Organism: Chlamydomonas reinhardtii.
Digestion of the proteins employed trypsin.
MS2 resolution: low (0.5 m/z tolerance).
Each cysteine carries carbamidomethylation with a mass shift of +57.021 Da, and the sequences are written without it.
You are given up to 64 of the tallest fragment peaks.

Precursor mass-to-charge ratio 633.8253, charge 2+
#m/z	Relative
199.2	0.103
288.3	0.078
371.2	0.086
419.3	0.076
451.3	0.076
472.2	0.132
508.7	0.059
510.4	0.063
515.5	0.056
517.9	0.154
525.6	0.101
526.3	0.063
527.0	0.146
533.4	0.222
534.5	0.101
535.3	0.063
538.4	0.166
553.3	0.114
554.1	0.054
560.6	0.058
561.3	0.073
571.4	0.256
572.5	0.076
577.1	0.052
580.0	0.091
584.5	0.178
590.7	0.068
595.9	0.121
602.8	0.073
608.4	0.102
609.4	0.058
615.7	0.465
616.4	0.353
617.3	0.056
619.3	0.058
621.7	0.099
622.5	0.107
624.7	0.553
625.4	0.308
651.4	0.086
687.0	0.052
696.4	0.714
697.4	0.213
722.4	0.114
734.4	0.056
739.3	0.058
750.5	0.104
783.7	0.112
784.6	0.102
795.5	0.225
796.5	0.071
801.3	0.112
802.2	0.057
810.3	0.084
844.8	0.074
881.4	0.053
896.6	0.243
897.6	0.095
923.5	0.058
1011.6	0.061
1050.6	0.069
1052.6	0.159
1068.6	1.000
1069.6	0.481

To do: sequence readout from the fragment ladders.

A precursor at m/z 633.8253 with charge 2+ means a neutral mass of 1265.636 Da.

The y ladder begins at 19.018 (water plus a proton) and is read from the C-terminus:
y2 288.3: +269.3 = a gap (could be L/I + R, in either order)
y3 419.3: +131.0 = M
y4 533.4: +114.1 = N
y5 696.4: +163.0 = Y
y6 795.5: +99.1 = V
y7 896.6: +101.1 = T
y8 1011.6: +115.0 = D
y9 1068.6: +57.0 = G
Difference between MH+ and the last y ion: 198.0 = a gap (could be P + T, or V + V, in either order)

Beginning at a proton (1.007), read the b ions from the N-terminus:
b2 199.2: +198.2 = a gap (could be P + T, or V + V, in either order)
b4 371.2: +172.0 = a gap (could be A + T, or D + G, in either order)
b5 472.2: +101.0 = T
b6 571.4: +99.2 = V
b7 734.4: +163.0 = Y

The steps fix {198.2}GDTVYNM{269.3}, where a mass stands for residues that they leave open.

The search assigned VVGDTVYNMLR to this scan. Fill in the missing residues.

Gap 198.2 -> VV (198.137)
Gap 269.3 -> LR (269.185)
Total: 1265.644 Da calculated, 1265.636 Da from the precursor.

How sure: firm
Fragment annotation:
  288.3 y2
  419.3 y3
  533.4 y4
  696.4 y5
  795.5 y6
  896.6 y7
  1011.6 y8
  1068.6 y9
  584.5 y10++
  199.2 b2
  371.2 b4
  472.2 b5
  571.4 b6
  734.4 b7
  1050.6 y9-H2O
  553.3 b6-H2O
  624.7 precursor-H2O++
  534.5 y4 isotope
  554.1 b6-H2O isotope
  572.5 b6 isotope
  697.4 y5 isotope
  796.5 y6 isotope
  897.6 y7 isotope
  1069.6 y9 isotope